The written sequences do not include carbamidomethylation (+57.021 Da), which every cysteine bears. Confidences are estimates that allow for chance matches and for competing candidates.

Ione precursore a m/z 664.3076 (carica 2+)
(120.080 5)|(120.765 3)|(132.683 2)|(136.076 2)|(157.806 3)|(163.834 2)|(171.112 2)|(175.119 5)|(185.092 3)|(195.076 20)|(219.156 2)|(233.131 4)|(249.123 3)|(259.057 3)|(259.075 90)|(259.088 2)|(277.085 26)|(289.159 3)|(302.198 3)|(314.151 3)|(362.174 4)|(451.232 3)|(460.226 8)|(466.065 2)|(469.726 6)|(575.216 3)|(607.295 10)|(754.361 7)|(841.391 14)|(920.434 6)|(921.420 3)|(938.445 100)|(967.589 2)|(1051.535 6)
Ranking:
1. [Acetyl]-SM[Oxidation]IPSFFGNNR (confidence 0.99)
Chemical formula: C58H86N16O18S
Monoisotopic mass: 1326.6027 Da
Error: -1.5 ppm
Intensity explained: 82%
Backbone bonds with an ion: 8 of 10
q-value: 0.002
Stretches of unproven order: S1-M2, G8-N9
Fragment ions: 938.45: y8, 259.08: b2-H2O, 277.09: b2, 841.39: y7, 607.30: y5, 460.23: y4, 754.36: y6, 469.73: y8^2, 920.43: y8-H2O, 1051.54: y9, 120.08: imm(F), 175.12: y1, 362.17: a3, 921.42: y8-NH3, 289.16: y2, 185.09: int. PS

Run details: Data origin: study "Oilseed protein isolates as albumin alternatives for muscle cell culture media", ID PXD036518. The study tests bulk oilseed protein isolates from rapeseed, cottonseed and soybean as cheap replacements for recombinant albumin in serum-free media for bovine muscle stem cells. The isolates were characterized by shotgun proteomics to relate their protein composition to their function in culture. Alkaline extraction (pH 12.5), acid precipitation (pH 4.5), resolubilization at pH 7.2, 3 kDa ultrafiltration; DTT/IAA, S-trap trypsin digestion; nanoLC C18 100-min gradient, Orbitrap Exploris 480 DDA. Conditions of this sample: organism: Brassica napus; material: rapeseed protein isolate; extract: alkaline extraction, acid precipitation, soluble at pH 7.2, ultrafiltration 3 kDa. enzyme=trypsin. MS/MS on Orbitrap Exploris 480, fragmentation by HCD.